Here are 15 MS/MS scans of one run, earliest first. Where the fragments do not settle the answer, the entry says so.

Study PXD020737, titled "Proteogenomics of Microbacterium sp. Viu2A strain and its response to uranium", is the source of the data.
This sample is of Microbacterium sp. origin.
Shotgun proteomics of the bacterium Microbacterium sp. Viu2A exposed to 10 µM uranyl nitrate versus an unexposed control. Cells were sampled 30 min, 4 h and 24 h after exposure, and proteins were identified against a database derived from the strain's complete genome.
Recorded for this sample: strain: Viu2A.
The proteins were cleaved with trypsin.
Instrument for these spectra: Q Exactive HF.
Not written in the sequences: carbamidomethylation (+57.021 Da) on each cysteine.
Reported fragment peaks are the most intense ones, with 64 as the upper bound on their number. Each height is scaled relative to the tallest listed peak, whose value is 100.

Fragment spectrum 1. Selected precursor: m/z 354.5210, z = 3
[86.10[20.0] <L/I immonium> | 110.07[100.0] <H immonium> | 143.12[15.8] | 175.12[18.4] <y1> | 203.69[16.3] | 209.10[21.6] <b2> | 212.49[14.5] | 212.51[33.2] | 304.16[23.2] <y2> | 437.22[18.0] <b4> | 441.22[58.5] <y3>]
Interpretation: HAVEALHER
Reliability: 99%
Modified residues: none
Monoisotopic mass: 1060.5414 Da
Error: -0.2 ppm
Share of listed intensity explained: 76%
Measured neutral mass: 1060.541 Da

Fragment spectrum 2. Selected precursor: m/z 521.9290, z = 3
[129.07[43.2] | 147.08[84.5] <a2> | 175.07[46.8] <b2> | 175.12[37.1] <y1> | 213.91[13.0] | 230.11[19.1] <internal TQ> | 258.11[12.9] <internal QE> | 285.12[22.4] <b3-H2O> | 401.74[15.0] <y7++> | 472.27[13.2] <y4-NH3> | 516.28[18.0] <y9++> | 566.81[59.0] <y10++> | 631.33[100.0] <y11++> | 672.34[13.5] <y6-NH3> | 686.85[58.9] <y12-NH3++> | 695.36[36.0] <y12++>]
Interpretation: SSQETTQIAETGRR
Reliability: 90%
Modified residues: none
Monoisotopic mass: 1562.7649 Da
Error: +0.2 ppm
Share of listed intensity explained: 91%
Measured neutral mass: 1562.765 Da

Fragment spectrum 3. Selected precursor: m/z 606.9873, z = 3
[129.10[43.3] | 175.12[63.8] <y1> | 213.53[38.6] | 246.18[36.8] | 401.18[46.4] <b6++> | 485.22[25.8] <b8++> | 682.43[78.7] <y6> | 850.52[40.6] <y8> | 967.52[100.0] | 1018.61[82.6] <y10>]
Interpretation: DRDREEPAPAPVTPLR
Reliability: 90%
Modified residues: none
Monoisotopic mass: 1817.9384 Da
Error: +0.9 ppm
Share of listed intensity explained: 61%
Source protein: Cell division protein SepF (sepF, A0ACD4BAF6)
Measured neutral mass: 1817.940 Da

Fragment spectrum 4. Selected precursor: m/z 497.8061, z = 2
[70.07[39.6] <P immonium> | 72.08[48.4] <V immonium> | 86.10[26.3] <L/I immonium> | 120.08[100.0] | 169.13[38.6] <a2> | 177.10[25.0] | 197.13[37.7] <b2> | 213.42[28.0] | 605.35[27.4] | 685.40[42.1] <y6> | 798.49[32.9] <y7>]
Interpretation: PVIAQPTLR
Reliability: 90%
Modified residues: none
Monoisotopic mass: 993.5971 Da
Error: +0.5 ppm
Share of listed intensity explained: 60%
Measured neutral mass: 993.598 Da

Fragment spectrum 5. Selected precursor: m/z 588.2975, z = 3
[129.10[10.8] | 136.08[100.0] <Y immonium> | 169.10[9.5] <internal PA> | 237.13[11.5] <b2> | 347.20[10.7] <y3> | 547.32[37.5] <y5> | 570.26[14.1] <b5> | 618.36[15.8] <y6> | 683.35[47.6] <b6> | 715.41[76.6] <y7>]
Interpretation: VHAFDLYSDPATVATR
Reliability: 90%
Modified residues: none
Monoisotopic mass: 1761.8686 Da
Error: +1.2 ppm
Share of listed intensity explained: 97%
Measured neutral mass: 1761.871 Da

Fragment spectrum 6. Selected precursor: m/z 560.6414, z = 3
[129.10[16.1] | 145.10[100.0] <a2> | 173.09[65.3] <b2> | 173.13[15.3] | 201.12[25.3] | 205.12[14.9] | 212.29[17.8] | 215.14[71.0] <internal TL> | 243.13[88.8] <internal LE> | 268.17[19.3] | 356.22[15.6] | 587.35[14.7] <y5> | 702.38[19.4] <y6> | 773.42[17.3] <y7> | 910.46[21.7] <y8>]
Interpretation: TAATLLQAHADLEGIR
Reliability: 90%
Modified residues: none
Monoisotopic mass: 1678.9002 Da
Error: +1.3 ppm
Share of listed intensity explained: 76%
Measured neutral mass: 1678.902 Da

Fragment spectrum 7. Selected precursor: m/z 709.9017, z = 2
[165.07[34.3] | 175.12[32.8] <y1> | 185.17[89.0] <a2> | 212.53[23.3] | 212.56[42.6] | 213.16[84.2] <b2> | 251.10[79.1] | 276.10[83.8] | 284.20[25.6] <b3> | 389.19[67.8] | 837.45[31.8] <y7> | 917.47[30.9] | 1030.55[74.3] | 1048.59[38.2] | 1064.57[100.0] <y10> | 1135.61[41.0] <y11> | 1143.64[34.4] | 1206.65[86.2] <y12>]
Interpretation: VIAAGGLYVLGTER
Reliability: 90%
Modified residues: none
Monoisotopic mass: 1417.7929 Da
Error: -2.9 ppm
Share of listed intensity explained: 49%
Source protein: Protein translocase subunit SecA (secA, A0AAJ5V9M0)
Measured neutral mass: 1417.789 Da
Probable second peptide in the scan: M(+15.99)QILDAVDAASLR/2 at m/z 709.87, with b2 at 276.10 | b3 at 389.19 | y9 at 917.47 | y10 at 1030.55 | y11 at 1143.64

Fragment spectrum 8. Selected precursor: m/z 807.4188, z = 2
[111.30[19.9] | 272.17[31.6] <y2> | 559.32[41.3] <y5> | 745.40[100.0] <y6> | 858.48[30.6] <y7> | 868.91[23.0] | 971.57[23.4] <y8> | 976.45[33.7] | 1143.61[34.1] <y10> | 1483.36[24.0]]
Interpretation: TGAGPSGDLIWSTVPR
Reliability: 90%
Modified residues: none
Monoisotopic mass: 1612.8209 Da
Error: +1.3 ppm
Share of listed intensity explained: 72%
Source protein: AI-2E family transporter (F6W70_05150, A0AAD4A0B3)
Measured neutral mass: 1612.823 Da

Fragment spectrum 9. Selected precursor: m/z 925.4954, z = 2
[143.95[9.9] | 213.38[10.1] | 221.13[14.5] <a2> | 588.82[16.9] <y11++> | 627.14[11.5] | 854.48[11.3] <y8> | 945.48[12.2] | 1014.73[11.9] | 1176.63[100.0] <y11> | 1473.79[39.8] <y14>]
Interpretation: TFQPSLPPQPLSPLDGR
Reliability: 60%
Measured neutral mass: 1848.976 Da

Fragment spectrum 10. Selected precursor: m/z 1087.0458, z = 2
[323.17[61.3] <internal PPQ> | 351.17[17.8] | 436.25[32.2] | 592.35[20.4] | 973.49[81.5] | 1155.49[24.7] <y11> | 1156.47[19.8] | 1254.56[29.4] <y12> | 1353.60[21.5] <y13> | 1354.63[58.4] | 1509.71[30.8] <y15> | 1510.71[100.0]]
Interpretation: DLPPQIGVVVAYSGDDAETAR
Reliability: 60%
Measured neutral mass: 2172.077 Da

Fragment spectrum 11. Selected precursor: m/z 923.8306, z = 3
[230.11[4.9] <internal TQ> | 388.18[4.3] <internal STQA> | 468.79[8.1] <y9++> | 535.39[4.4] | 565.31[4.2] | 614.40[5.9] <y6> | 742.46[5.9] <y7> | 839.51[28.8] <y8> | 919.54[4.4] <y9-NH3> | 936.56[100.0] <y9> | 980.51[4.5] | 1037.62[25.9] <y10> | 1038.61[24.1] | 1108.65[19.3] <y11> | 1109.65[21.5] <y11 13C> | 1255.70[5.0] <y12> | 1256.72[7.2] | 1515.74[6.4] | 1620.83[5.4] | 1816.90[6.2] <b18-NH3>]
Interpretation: AVSTQAATLAHVSNYFATPPQLALAAR
Reliability: 90%
Modified residues: none
Monoisotopic mass: 2768.4610 Da
Error: +3.3 ppm
Share of listed intensity explained: 81%
Measured neutral mass: 2768.470 Da

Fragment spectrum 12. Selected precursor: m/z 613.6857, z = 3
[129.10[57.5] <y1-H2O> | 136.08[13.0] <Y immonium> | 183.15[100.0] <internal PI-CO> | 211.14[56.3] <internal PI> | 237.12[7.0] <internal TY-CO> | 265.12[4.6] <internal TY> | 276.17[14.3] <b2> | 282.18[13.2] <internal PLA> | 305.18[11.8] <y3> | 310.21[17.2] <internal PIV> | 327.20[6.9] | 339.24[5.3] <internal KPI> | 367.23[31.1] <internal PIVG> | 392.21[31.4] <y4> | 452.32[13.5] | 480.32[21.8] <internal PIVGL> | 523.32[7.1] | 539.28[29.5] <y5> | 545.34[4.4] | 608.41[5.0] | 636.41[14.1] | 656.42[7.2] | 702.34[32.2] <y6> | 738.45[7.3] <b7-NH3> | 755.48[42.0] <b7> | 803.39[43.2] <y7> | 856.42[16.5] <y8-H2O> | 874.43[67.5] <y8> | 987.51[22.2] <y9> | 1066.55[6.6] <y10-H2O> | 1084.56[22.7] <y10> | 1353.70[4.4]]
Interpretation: FKPIVGLPLATYFSGTK
Reliability: 99%
Modified residues: none
Monoisotopic mass: 1838.0342 Da
Error: +0.6 ppm
Share of listed intensity explained: 91%
Source protein: Glycerol kinase (glpK, A0AAD4A061)
Measured neutral mass: 1838.035 Da

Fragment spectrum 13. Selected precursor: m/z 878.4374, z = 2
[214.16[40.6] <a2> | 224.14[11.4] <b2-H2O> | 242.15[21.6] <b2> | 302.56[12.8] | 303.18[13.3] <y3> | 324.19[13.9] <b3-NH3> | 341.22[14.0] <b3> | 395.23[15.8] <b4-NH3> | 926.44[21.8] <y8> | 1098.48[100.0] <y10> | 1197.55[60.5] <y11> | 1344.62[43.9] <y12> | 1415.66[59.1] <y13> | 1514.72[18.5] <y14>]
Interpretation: QLVAFVGDEAFFEGAR
Reliability: 90%
Modified residues: none
Monoisotopic mass: 1754.8628 Da
Error: -1.4 ppm
Share of listed intensity explained: 97%
Measured neutral mass: 1754.860 Da

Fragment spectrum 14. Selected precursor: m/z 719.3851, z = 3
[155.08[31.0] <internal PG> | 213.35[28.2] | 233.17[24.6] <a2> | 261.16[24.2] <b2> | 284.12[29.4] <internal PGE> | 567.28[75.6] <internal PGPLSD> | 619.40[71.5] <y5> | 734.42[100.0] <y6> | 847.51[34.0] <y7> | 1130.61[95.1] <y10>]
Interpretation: LFAGAPGPLSDPGEIDFVVVR
Reliability: 90%
Modified residues: none
Monoisotopic mass: 2155.1314 Da
Error: +1.0 ppm
Share of listed intensity explained: 95%
Source protein: 3-isopropylmalate dehydrogenase (leuB, A0AAD4A025)
Measured neutral mass: 2155.133 Da

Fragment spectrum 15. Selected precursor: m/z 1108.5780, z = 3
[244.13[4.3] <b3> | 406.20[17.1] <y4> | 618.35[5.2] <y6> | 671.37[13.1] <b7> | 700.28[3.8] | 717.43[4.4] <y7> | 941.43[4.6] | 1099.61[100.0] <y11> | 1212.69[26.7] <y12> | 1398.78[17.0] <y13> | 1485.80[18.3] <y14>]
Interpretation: TAAVEKAPGDSVEDAVANLSWLPGEVVLVGSSR
Reliability: 90%
Modified residues: none
Monoisotopic mass: 3322.7045 Da
Error: +2.3 ppm
Share of listed intensity explained: 96%
Source protein: Universal stress protein (NMQ05_14305, A0ACD4B3Q7)
Measured neutral mass: 3322.712 Da